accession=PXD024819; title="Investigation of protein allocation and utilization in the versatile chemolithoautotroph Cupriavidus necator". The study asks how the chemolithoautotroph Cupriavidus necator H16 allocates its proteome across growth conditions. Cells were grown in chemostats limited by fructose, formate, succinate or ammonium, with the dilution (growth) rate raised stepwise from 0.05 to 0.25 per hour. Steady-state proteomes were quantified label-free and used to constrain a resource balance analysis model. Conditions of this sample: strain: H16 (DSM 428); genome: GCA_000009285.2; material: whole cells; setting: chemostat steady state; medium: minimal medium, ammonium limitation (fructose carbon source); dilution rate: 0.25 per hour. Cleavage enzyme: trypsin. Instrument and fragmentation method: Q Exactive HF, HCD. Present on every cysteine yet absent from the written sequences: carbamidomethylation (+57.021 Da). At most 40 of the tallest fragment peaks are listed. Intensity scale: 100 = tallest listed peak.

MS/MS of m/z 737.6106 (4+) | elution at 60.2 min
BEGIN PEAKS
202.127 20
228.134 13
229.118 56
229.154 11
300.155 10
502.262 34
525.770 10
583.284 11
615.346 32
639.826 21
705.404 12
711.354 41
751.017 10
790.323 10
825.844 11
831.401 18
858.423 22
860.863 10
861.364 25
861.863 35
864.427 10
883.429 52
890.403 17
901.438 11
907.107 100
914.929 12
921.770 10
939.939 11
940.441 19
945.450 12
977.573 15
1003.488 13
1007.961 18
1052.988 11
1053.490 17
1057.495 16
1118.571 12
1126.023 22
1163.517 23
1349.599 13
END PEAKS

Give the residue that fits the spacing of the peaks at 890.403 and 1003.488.
Gap: 113.085 | Match: leucine or isoleucine (L/I) | Residue mass: 113.084

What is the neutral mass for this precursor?
Computed: 2946.413 Da. Method: (m/z − 1.00728) × 4.

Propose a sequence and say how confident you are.
DIAGVLQHVADKVDHWCLCDLPTER
Chance of being right: 99%

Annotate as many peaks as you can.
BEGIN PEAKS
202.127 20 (unassigned)
228.134 13 (internal AGV)
229.118 56 (b2)
229.154 11 (unassigned)
300.155 10 (b3)
502.262 34 (y4)
525.770 10 (unassigned)
583.284 11 (unassigned)
615.346 32 (y5)
639.826 21 (unassigned)
705.404 12 (unassigned)
711.354 41 (unassigned)
751.017 10 (y18³⁺)
790.323 10 (unassigned)
825.844 11 (unassigned)
831.401 18 (y20³⁺)
858.423 22 (unassigned)
860.863 10 (unassigned)
861.364 25 (unassigned)
861.863 35 (unassigned)
864.427 10 (y21³⁺)
883.429 52 (y22³⁺)
890.403 17 (y7)
901.438 11 (unassigned)
907.107 100 (y23³⁺)
914.929 12 (y14²⁺)
921.770 10 (unassigned)
939.939 11 (unassigned)
940.441 19 (unassigned)
945.450 12 (unassigned)
977.573 15 (unassigned)
1003.488 13 (y8)
1007.961 18 (y16²⁺)
1052.988 11 (unassigned)
1053.490 17 (unassigned)
1057.495 16 (y17²⁺)
1118.571 12 (unassigned)
1126.023 22 (y18²⁺)
1163.517 23 (y9)
1349.599 13 (y10)
END PEAKS

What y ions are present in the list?
y4, y5, y7, y8, y9, y10, y14, y16, y17, y18, y20, y21, y22 and y23.

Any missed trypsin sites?
n = 1; after K12.

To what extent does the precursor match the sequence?
Calc. m/z 737.6102, error +0.6 ppm.